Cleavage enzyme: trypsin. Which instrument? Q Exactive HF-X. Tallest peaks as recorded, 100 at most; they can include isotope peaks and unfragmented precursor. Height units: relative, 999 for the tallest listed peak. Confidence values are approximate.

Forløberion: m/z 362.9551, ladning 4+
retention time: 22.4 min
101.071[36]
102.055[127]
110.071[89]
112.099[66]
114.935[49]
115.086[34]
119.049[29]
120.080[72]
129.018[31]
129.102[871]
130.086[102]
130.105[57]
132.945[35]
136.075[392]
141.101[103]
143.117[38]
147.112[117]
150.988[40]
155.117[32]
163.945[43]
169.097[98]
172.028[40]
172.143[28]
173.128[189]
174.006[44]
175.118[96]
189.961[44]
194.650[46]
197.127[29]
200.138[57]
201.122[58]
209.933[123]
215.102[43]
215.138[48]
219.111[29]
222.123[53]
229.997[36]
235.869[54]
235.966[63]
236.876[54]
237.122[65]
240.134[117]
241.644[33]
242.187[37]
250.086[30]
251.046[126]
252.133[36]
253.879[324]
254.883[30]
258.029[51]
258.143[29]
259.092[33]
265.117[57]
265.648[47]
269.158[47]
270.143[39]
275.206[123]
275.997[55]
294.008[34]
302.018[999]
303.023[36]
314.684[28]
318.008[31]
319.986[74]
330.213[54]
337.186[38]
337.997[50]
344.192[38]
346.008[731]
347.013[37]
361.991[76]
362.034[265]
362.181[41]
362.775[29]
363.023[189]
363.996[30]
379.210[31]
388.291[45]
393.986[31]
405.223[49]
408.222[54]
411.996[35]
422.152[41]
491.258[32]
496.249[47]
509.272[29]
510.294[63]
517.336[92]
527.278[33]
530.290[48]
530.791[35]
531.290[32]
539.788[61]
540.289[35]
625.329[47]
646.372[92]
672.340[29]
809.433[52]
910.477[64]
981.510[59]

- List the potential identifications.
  {"LEKPATYEEIKK": "99%"}

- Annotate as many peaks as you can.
  102.055 -> Imm-E, 129.102 -> y1-H2O, 130.086 -> y1-NH3, 130.105 -> y1-H2O 13C, 136.075 -> Imm-Y, 147.112 -> y1, 194.650 -> y3^2, 215.138 -> a2, 275.206 -> y2, 314.684 -> y5-H2O^2, 388.291 -> y3, 405.223 -> y6^2, 491.258 -> y8^2, 517.336 -> y4, 539.788 -> y9^2, 540.289 -> y9^2 13C, 646.372 -> y5, 809.433 -> y6, 910.477 -> y7, 981.510 -> y8